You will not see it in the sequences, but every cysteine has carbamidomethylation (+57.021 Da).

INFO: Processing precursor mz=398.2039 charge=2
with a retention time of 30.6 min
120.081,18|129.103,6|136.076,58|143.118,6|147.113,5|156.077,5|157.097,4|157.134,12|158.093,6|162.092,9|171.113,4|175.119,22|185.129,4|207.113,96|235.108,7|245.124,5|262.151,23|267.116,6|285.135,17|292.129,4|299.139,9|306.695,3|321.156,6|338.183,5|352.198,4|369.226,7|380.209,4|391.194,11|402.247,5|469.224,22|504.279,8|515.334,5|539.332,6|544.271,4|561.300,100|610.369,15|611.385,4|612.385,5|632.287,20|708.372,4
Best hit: SFGLESR (very high)
Modified residues: none; Error: +1.2 ppm; Matched intensity: 56%; Neutral mass: 794.393 Da; Order taken from the database: none
Ion assignments:
120.081,18 imm F|129.103,6 n/a|136.076,58 n/a|143.118,6 internal GL-CO|147.113,5 n/a|156.077,5 n/a|157.097,4 n/a|157.134,12 n/a|158.093,6 y1-NH3|162.092,9 n/a|171.113,4 internal GL|175.119,22 y1|185.129,4 n/a|207.113,96 a2|235.108,7 b2|245.124,5 y2-NH3|262.151,23 y2|267.116,6 n/a|285.135,17 n/a|292.129,4 b3|299.139,9 n/a|306.695,3 n/a|321.156,6 n/a|338.183,5 n/a|352.198,4 n/a|369.226,7 n/a|380.209,4 n/a|391.194,11 y3|402.247,5 n/a|469.224,22 n/a|504.279,8 y4|515.334,5 n/a|539.332,6 n/a|544.271,4 y5-NH3|561.300,100 y5|610.369,15 n/a|611.385,4 n/a|612.385,5 n/a|632.287,20 n/a|708.372,4 y6

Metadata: Organism(s): Moorella thermoacetica ATCC 39073. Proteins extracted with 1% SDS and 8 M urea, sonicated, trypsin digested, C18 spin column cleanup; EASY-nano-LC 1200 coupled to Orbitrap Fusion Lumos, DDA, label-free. Sample details: strain: ATCC 39073. Proteolysis: trypsin. Acquired on Orbitrap Fusion Lumos with HCD.